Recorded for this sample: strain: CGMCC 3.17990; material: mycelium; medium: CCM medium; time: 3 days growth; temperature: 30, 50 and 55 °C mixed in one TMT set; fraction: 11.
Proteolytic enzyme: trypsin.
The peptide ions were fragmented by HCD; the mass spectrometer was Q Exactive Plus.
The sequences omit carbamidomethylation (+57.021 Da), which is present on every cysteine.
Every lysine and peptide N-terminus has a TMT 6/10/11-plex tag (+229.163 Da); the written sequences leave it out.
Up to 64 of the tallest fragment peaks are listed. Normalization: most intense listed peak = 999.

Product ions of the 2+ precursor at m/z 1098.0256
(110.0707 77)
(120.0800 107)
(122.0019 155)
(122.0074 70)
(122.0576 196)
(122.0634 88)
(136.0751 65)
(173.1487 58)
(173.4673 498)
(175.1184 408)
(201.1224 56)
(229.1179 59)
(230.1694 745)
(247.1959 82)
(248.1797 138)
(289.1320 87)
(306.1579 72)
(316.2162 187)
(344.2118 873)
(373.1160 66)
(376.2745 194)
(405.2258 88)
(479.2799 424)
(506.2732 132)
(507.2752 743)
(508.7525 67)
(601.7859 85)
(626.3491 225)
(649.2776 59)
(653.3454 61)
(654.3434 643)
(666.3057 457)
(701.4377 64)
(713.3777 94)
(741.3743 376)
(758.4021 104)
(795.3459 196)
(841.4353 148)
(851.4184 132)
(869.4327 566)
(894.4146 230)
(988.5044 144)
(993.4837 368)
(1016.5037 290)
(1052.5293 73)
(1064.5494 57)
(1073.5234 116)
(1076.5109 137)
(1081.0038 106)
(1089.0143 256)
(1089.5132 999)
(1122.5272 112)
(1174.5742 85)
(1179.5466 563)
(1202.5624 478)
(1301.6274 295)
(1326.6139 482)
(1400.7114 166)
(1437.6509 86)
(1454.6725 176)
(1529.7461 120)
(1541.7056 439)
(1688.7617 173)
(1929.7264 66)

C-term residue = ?
That is arginine (R).

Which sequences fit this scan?
NYFSQFGEVVECTVMR
Conf.: 99%

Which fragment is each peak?
y1+ (175.1184) | y2+ (306.1579) | y3+ (405.2258) | y4+ (506.2732) | y5+ (666.3057) | y6+ (795.3459) | y7+ (894.4146) | y8+ (993.4837) | y9+ (1122.5272) | y10+ (1179.5466) | y11+ (1326.6139) | y12+ (1454.6725) | y13+ (1541.7056) | y14+ (1688.7617) | b1+ (344.2118) | b2+ (507.2752) | b3+ (654.3434) | b4+ (741.3743) | b5+ (869.4327) | b6+ (1016.5037) | b7+ (1073.5234) | b8+ (1202.5624) | b9+ (1301.6274) | b10+ (1400.7114) | b11+ (1529.7461) | y2-NH3+ (289.1320) | y5-NH3+ (649.2776) | y12-NH3+ (1437.6509) | b5-H2O+ (851.4184) | a1+ (316.2162) | a2+ (479.2799) | a3+ (626.3491) | a4+ (713.3777) | a5+ (841.4353) | a6+ (988.5044) | a8+ (1174.5742) | p-H2O++ (1089.0143) | p-NH3++ (1089.5132) | internal TV (201.1224) | internal EV (229.1179) | imm(F) (120.0800) | imm(Y) (136.0751) | whole tag (230.1694)